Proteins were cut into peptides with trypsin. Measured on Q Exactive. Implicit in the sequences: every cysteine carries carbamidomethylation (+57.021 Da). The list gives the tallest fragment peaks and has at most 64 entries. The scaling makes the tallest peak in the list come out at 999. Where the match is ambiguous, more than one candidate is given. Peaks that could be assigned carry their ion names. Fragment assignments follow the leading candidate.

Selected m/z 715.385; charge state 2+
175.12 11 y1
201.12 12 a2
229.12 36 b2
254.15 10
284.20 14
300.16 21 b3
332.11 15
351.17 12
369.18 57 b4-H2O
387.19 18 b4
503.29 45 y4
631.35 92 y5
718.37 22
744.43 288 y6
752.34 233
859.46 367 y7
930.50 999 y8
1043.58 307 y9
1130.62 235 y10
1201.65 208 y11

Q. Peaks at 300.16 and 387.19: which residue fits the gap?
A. The difference is 87.03, which corresponds to serine (S), residue mass 87.03.

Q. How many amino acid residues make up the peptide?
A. A total of 13 residues.

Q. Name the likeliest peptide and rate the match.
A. LN[+0.9840]ASIADLQSQLR (0.95)

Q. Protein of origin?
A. Laminin subunit alpha-5 (LAMA5, O15230), residues 2208 to 2220.